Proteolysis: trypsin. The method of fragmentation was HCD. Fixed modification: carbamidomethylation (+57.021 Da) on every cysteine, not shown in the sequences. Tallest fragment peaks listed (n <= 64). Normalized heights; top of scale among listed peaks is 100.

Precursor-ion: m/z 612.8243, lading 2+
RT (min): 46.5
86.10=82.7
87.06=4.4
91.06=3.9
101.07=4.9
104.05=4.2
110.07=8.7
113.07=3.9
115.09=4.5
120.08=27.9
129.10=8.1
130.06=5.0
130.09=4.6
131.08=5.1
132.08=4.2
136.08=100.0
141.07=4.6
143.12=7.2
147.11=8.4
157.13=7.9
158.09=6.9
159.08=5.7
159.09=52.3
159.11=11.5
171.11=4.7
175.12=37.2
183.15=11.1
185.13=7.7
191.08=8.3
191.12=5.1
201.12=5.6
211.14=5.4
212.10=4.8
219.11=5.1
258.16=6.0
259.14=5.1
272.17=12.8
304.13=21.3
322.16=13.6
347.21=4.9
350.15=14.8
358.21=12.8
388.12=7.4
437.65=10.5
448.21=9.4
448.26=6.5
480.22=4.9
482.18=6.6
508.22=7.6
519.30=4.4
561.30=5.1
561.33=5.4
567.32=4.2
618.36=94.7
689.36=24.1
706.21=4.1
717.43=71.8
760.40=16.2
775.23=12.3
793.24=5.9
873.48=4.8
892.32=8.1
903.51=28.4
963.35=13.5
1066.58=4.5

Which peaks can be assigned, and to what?
y1 +R 175.12 | y3 +AT 347.21 | y4 +T 448.26 | y6 +GL 618.36 | y7 +V 717.43 | y8 +W 903.51 | y9 +Y 1066.58 | b2 +GT 159.08 | b4 +YW 508.22 | y1-NH3 158.09 | y2-NH3 259.14 | b2-H2O 141.07 | b3-H2O 304.13 | a2 131.08 | a4 480.22 | internal GL-CO 143.12 | internal GL 171.11 | internal YW-CO 322.16 | internal YW 350.15 | imm. L/I 86.10 | imm. Y 136.08 | imm. W 159.09

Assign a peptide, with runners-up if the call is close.
GTYWVGLTATR
Estimated probability: 0.99
Not ruled out: -

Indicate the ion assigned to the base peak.
Peak at m/z 136.08, assigned imm. Y: the immonium ion of tyrosine.

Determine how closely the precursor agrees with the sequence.
Calculation gives m/z 612.8222, hence an error of +3.4 ppm.

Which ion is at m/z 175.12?
The annotation at m/z 175.12 is y1, which stands for the last residue (R), charge 1+.